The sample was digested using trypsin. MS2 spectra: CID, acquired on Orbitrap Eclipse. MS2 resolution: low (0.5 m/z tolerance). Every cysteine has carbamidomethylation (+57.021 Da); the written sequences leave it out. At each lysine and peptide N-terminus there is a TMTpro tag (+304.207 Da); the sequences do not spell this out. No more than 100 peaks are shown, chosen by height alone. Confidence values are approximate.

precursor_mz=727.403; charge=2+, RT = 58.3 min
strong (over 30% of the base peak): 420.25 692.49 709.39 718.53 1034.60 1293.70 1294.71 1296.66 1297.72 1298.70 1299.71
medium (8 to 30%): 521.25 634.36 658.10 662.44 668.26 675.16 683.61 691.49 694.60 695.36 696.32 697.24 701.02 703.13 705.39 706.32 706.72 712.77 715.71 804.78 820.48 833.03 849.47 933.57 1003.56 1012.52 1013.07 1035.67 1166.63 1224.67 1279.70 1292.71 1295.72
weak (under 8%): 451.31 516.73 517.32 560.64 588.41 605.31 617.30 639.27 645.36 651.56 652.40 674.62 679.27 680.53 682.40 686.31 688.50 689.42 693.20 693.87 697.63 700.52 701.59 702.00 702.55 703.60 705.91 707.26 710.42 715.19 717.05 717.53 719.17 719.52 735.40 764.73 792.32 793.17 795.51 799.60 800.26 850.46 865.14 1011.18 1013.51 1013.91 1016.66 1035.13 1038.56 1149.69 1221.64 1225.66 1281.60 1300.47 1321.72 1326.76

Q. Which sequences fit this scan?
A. DTITGGPGYIR
Est. probability: 99%

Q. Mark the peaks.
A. 420.25 b(1), 451.31 y(3), 521.25 b(2), 588.41 y(5)-17, 605.31 y(5), 634.36 b(3), 645.36 y(6)-17, 662.44 y(6), 718.53 p-18(2+), 735.40 b(4), 820.48 y(8), 849.47 b(6), 850.46 b(6) isotope, 933.57 y(9), 1003.56 b(8), 1016.66 y(10)-18, 1034.60 y(10), 1166.63 b(9), 1279.70 b(10)